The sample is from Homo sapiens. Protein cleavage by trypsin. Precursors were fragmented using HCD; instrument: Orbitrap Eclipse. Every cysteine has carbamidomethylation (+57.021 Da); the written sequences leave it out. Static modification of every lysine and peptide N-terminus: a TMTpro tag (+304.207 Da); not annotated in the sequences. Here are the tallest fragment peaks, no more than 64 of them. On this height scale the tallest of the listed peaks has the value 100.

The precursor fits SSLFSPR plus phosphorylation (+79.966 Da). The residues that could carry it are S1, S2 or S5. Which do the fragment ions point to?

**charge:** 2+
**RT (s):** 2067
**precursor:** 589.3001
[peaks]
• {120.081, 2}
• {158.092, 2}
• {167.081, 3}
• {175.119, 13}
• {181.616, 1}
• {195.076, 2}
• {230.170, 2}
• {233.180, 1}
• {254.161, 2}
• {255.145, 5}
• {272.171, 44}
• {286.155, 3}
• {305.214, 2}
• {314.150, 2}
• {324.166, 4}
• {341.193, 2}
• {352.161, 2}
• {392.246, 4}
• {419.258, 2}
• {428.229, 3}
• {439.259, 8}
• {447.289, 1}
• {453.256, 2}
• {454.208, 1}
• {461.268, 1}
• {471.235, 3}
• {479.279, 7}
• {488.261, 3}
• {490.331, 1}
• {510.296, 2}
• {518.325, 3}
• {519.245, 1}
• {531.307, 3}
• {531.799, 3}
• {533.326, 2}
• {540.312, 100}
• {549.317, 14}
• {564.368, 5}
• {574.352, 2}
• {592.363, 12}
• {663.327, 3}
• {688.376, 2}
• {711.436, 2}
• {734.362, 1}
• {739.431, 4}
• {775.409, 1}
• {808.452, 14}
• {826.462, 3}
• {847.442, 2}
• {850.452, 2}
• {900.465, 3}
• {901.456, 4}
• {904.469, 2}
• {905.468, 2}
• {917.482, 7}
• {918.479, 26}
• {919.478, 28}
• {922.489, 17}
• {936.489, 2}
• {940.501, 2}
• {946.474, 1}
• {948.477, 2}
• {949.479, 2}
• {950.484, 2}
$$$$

The position is S5, as in SSLFS(ph)PR. For b2 at 479.279, b3 at 592.363 and b4 at 739.431, S5 gives a match and placement on S2 gives none. S5, not S1, is consistent with b2 at 479.279, b3 at 592.363 and b4 at 739.431.

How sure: 99%
Peak annotations: 175.119 -> y1 | 272.171 -> y2 | 392.246 -> b1 | 479.279 -> b2 | 592.363 -> b3 | 739.431 -> b4 | 158.092 -> y1-NH3 | 254.161 -> y2-H2O | 255.145 -> y2-NH3 | 341.193 -> y3-H3PO4 | 488.261 -> y4-H3PO4 | 688.376 -> y6-H3PO4 | 461.268 -> b2-H2O | 574.352 -> b3-H2O | 808.452 -> b5-H3PO4 | 564.368 -> a3 | 711.436 -> a4 | 540.312 -> parent-H3PO4²⁺ | 120.081 -> imm(F) | 305.214 -> whole tag